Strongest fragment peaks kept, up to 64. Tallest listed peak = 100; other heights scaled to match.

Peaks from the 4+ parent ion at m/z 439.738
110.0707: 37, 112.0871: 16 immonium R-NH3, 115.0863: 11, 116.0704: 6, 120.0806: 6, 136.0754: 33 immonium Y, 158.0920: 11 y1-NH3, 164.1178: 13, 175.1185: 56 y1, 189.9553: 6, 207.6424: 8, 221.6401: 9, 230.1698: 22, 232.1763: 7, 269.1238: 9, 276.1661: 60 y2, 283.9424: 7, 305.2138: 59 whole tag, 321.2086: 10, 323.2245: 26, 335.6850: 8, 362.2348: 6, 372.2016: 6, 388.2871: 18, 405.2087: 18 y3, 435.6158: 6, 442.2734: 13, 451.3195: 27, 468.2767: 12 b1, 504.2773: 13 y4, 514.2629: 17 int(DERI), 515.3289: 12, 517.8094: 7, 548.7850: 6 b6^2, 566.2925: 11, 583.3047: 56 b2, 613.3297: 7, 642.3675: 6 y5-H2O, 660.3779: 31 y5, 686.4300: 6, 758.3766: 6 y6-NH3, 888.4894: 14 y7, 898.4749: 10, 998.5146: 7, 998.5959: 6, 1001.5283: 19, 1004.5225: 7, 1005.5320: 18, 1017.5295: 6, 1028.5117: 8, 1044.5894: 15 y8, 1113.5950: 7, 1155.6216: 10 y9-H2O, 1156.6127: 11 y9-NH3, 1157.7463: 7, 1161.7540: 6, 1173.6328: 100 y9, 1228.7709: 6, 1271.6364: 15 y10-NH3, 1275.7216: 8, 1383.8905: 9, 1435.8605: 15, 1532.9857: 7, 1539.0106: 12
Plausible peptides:
- [+304.2071]-YDERIDRVETR, near certain, 99%
Modified residues: a TMTpro tag on the N-terminus
Protein match: Cytoplasmic dynein 1 heavy chain 1 (Dync1h1, Q9JHU4)
Residues: 551-561
Precursor neutral mass: 1754.923 Da
Order taken from the database: I5-D6

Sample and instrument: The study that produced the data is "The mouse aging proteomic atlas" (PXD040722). The biological source of the sample is Mus musculus. Sample details: strain: C57BL/6J; genotype: wild type; mixed in run: ages 6, 15, 24 and 30 months. Proteins were cut into peptides with trypsin. These spectra were measured on Orbitrap Fusion Lumos.